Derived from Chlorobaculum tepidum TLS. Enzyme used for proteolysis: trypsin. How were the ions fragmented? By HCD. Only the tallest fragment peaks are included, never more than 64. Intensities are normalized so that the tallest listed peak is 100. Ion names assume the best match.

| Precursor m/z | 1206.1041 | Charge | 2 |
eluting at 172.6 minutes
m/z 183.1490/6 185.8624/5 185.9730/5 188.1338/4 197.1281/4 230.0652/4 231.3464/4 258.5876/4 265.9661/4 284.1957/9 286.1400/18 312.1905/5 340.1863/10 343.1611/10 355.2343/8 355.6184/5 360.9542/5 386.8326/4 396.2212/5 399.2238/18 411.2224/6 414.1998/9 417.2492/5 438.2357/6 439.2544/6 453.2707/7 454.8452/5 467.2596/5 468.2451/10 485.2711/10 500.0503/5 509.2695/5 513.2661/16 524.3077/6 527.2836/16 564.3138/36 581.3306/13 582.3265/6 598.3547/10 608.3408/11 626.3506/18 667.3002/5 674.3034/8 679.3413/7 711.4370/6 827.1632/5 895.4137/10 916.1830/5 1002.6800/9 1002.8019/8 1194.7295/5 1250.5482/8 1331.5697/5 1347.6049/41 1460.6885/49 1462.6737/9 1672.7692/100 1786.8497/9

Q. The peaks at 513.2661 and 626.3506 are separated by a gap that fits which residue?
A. Measured gap 113.0845 versus residue mass 113.0841: a match to leucine or isoleucine (L/I).

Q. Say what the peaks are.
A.
284.1957 → internal GLL
286.1400 → internal DGL
343.1611 → b_4
399.2238 → internal DGLL
417.2492 → y_3
439.2544 → internal LIPD
485.2711 → a_6
513.2661 → b_6
564.3138 → y_4
598.3547 → a_7
608.3408 → b_7-H2O
626.3506 → b_7
674.3034 → y_11++
679.3413 → y_5
895.4137 → y_7
1250.5482 → y_10
1347.6049 → y_11
1460.6885 → y_12
1672.7692 → y_14

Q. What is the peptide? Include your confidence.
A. AGVDGLLIPDLPPEESEDFLER (confident)

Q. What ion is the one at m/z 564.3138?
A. Identity of m/z 564.3138: y_4 - the last 4 residues (FLER), charge 1+.